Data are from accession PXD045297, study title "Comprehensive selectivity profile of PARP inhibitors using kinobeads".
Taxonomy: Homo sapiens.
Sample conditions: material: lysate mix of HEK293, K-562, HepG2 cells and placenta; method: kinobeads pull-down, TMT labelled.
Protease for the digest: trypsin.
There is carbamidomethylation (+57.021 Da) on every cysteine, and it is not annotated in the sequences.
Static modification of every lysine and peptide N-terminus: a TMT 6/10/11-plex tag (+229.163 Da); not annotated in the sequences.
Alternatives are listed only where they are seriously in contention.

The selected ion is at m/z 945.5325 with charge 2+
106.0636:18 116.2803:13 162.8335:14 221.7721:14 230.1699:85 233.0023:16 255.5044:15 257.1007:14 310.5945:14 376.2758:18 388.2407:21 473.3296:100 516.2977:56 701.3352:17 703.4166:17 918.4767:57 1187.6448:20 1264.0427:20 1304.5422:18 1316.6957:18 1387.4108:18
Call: SAQLSSDVAVETPK
Match probability: 0.99
Modifications: only the fixed ones
Molecular formula: C76[13C]8H142N18[15N]2O28
Backbone bonds with an ion: 7 of 13
Species: Homo sapiens
Neutral mass: 1889.050 Da
Stretches of unproven order: S1-A2, L4-D7, V8-V10
Peak assignments: [(473.33, "y2"), (230.17, "cleaved tag"), (918.48, "b7"), (516.30, "b3"), (388.24, "b2"), (1187.64, "b10"), (1316.70, "b11"), (376.28, "y1"), (703.42, "y4")]